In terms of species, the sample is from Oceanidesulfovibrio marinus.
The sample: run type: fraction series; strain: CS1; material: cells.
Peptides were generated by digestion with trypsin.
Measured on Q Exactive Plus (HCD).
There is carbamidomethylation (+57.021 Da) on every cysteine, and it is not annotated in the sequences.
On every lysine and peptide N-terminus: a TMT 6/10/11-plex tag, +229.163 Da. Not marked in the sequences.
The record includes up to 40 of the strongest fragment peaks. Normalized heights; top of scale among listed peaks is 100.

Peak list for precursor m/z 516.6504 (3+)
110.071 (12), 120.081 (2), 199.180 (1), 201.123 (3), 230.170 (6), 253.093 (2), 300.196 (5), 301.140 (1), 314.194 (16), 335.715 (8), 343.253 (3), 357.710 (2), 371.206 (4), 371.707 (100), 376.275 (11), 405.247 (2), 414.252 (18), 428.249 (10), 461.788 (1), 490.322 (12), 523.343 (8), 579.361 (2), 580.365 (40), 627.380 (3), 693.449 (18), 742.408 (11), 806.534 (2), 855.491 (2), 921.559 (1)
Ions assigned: 376.275 [y1+ +K]; 523.343 [y2+ +F]; 580.365 [y3+ +G]; 693.449 [y4+ +I]; 806.534 [y5+ +I]; 921.559 [y6+ +D]; 343.253 [b1+ +L]; 490.322 [b2+ +F]; 627.380 [b3+ +H]; 314.194 [b3++]; 742.408 [b4+ +D]; 371.707 [b4++]; 855.491 [b5+ +I]; 428.249 [b5++]; 253.093 [internal-HD]; 110.071 [H immonium]; 120.081 [F immonium]; 230.170 [cleaved tag]
Candidate peptides:
- LFHDIIGFK [0.99]
Modifications: only the fixed ones
Backbone bonds with an ion: 8 of 8
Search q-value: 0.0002
From protein: ABC transporter substrate-binding protein (DQK91_00805, A0A6P1ZPN6)
Position in protein: 203-211
Taxon: Oceanidesulfovibrio marinus
Neutral mass: 1546.929 Da
Residues the ladder does not order: none